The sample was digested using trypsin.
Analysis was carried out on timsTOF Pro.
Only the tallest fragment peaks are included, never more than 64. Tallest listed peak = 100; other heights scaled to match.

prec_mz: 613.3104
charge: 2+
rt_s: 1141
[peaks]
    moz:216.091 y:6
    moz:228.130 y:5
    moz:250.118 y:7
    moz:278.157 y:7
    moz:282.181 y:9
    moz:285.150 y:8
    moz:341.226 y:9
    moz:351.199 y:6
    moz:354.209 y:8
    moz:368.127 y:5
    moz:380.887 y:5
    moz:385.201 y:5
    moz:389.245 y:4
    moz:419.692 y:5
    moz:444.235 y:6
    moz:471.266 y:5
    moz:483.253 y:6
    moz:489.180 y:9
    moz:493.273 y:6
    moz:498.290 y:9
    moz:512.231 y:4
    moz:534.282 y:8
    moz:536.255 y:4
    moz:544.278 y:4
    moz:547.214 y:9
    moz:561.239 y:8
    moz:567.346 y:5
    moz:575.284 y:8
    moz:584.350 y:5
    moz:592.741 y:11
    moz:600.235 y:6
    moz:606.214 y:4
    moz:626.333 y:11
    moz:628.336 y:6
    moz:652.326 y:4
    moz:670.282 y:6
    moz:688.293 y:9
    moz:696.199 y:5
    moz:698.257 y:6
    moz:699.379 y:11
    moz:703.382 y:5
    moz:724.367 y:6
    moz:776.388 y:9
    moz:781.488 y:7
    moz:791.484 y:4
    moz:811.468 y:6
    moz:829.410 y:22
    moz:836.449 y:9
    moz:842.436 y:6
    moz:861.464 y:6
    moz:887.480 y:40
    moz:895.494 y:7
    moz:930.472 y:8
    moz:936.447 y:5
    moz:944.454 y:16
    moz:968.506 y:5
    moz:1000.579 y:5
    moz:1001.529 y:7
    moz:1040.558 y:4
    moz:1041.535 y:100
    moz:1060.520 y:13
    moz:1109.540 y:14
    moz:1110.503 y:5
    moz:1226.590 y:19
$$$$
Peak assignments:
- b3, 282.181
- y3, 354.209
- y4, 483.253
- y7, 829.410
- y8, 944.454
Best candidate: ALPDAQFEVVH (low, 55%)
Neutral mass: 1224.606 Da